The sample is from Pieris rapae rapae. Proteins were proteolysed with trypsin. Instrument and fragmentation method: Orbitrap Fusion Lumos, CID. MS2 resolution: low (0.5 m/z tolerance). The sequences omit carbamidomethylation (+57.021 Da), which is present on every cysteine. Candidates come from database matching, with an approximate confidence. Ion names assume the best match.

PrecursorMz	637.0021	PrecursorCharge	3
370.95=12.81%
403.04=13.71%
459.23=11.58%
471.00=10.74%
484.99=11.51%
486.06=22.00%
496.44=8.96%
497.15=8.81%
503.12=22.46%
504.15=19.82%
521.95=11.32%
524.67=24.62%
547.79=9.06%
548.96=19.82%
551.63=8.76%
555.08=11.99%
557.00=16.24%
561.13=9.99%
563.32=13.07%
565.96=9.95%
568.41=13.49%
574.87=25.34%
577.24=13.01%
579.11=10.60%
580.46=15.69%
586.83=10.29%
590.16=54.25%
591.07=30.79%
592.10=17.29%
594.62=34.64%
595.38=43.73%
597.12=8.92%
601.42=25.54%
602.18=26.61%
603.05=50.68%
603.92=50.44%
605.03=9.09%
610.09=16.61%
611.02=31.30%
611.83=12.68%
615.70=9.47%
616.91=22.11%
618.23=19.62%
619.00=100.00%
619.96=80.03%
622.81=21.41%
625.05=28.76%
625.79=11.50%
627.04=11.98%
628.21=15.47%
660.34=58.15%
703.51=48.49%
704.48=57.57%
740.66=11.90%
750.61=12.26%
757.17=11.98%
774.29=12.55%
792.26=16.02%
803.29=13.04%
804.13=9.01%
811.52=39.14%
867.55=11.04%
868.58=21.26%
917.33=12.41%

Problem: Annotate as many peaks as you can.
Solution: y4 503.12, y5 +S 590.16, y7 +AL 774.29, b5 561.13, b8 +NEI 917.33, b8++ 459.23, b9++ +M 524.67, b10++ +S 568.41, b12++ +AL 660.34, b15++ +SNT 811.52, y6 or b13++ 703.51

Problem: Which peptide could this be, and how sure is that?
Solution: RGLAYNEIMSALSNTLR
Assignment confidence: confident, 99%

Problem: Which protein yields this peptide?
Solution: Uncharacterized protein (PMACD_LOCUS7895, A0A821SMJ2, Pieris macdunnoughi), residues 173 to 189.

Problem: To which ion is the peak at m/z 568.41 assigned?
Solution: Peak m/z 568.41 -> b10++: the first 10 residues (RGLAYNEIMS), charge 2+.

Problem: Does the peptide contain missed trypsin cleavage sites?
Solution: The peptide has 1, after R1.

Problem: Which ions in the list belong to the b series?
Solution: b5, b8, b9, b10, b12 and b15.